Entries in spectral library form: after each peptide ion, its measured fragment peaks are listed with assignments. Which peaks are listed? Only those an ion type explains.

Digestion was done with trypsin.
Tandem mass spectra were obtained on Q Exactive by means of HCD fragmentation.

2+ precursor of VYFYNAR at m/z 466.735
-----
* [120.081, 123] imm(F)
* [136.076, 845] imm(Y)
* [158.093, 27] y1-NH3
* [175.119, 87] y1
* [186.088, 16] int NA
* [229.130, 28] y2-NH3
* [235.145, 546] a2
* [246.157, 23] y2
* [263.139, 136] b2
* [283.144, 104] int YF-CO
* [311.141, 47] int YF
* [335.672, 11] y5++
* [343.173, 51] y3-NH3
* [360.200, 84] y3
* [425.182, 29] int FYN
* [506.238, 11] y4-NH3
* [523.263, 307] y4
* [653.305, 45] y5-NH3
* [670.332, 999] y5
* [833.395, 285] y6
-----
Reliability: very high, 99%

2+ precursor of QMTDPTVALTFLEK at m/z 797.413
-----
* [101.072, 137] a1
* [104.053, 86] imm(M)
* [120.081, 257] imm(F)
* [129.103, 134] y1-H2O
* [130.086, 184] y1-NH3
* [143.118, 122] int VA-CO
* [147.113, 187] y1
* [171.113, 224] int VA
* [181.097, 119] int PT-H2O
* [199.108, 192] int PT
* [217.082, 234] int TD
* [232.112, 519] a2
* [242.094, 137] b2-H2O
* [243.080, 205] b2-NH3
* [254.150, 92] int TVA-H2O
* [258.145, 118] y2-H2O
* [260.107, 244] b2
* [272.161, 85] int TVA
* [276.156, 164] y2
* [343.145, 134] b3-H2O
* [344.127, 175] b3-NH3
* [361.154, 118] b3
* [369.214, 76] int PTVA
* [389.239, 137] y3
* [458.171, 680] b4-H2O
* [476.179, 84] b4
* [536.308, 221] y4
* [559.826, 193] y10++
* [637.357, 316] y5
* [750.442, 247] y6
* [788.410, 360] precursor-H2O++
* [821.479, 605] y7
* [920.550, 294] y8
* [1021.598, 162] y9
* [1118.647, 999] y10
* [1233.673, 203] y11
* [1334.718, 370] y12
-----
Reliability: very high, 99%

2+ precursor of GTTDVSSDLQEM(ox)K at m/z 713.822
-----
* [129.103, 38] y1-H2O
* [130.086, 20] y1-NH3
* [131.082, 110] a2
* [141.066, 53] b2-H2O
* [147.113, 64] y1
* [159.077, 229] b2
* [187.107, 68] int VS
* [189.087, 19] int TD-CO
* [199.071, 38] int TD-H2O
* [217.082, 171] int TD
* [242.114, 182] b3-H2O
* [294.149, 156] y2
* [298.140, 21] int TDV-H2O
* [300.120, 23] int TTD-H2O
* [316.151, 64] int TDV
* [318.130, 23] int TTD
* [357.141, 192] b4-H2O
* [359.194, 37] y3-CH4SO
* [375.151, 282] b4
* [403.185, 21] int TDVS
* [423.191, 141] y3
* [446.224, 115] a5
* [456.210, 162] b5-H2O
* [474.220, 120] b5
* [487.255, 19] y4-CH4SO
* [533.237, 38] y4-H2O
* [534.228, 41] y4-NH3
* [543.242, 42] b6-H2O
* [551.250, 109] y4
* [600.336, 51] y5-CH4SO
* [625.784, 42] y11-H2O++
* [664.332, 112] y5
* [779.362, 110] y6
* [802.390, 142] y7-CH4SO
* [866.394, 271] y7
* [889.428, 501] y8-CH4SO
* [935.416, 59] y8-H2O
* [953.425, 999] y8
* [988.491, 116] y9-CH4SO
* [1052.492, 208] y9
* [1103.517, 70] y10-CH4SO
* [1167.521, 149] y10
* [1268.559, 56] y11
-----
Reliability: very high, 99%

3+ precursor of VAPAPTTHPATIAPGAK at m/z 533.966
-----
* [110.072, 999] imm(H)
* [129.102, 124] y1-H2O
* [130.087, 74] y1-NH3
* [143.118, 282] a2
* [147.113, 126] y1
* [171.114, 164] b2
* [226.119, 63] int APG
* [372.227, 242] y4
* [413.244, 120] y9++
* [443.259, 72] y5
* [477.264, 109] y15+++
* [532.300, 32] y11++
* [605.304, 115] int PAPTTH
* [622.343, 32] y13-H2O++
* [631.343, 729] y13++
* [657.390, 84] y7
* [666.868, 134] y14++
* [667.372, 136] y14++ isotope
* [715.403, 116] y15++
* [825.486, 372] y9
* [962.544, 68] y10
-----
Reliability: very high, 99%